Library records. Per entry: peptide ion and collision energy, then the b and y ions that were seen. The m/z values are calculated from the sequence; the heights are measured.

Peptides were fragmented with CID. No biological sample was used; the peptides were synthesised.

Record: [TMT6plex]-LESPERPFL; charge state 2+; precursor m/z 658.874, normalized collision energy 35
279.17 [42] = y2; 343.25 [213] = b1; 376.22 [149] = y3; 471.27 [999] = b6 2+; 472.30 [638] = b2;
519.79 [21] = b7 2+; 532.32 [298] = y4; 559.33 [383] = b3; 593.33 [170] = b8 2+; 758.42 [255] = y6;
785.42 [446] = b5; 845.45 [595] = y7; 941.53 [106] = b6; 974.49 [361] = y8

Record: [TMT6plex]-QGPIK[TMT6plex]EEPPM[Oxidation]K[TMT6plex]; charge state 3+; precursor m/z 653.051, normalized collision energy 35
310.69 [20] = y3 2+; 358.23 [80] = b1; 359.21 [90] = y4 2+; 376.28 [60] = y1; 415.25 [40] = b2;
491.83 [80] = b5 2+; 523.31 [20] = y2; 556.35 [390] = b6 2+; 620.36 [999] = y3; 625.39 [200] = b4;
666.88 [10] = y7 2+; 669.40 [140] = b8 2+; 717.42 [310] = y4; 771.95 [40] = y9 2+; 791.44 [30] = b10 2+;
800.46 [150] = y10 2+; 846.46 [30] = y5; 975.50 [10] = y6; 1111.69 [10] = b6; 1240.73 [80] = b7

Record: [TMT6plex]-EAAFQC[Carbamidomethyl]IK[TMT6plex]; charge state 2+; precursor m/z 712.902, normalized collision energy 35
359.21 [779] = b1; 376.28 [889] = y1; 430.25 [769] = b2; 489.36 [370] = y2; 501.29 [929] = b3;
533.80 [10] = y7 2+; 648.36 [659] = b4; 649.39 [929] = y3; 776.41 [639] = b5; 777.45 [779] = y4;
924.52 [999] = y5; 936.44 [509] = b6; 995.55 [699] = y6; 1049.53 [500] = b7; 1066.59 [939] = y7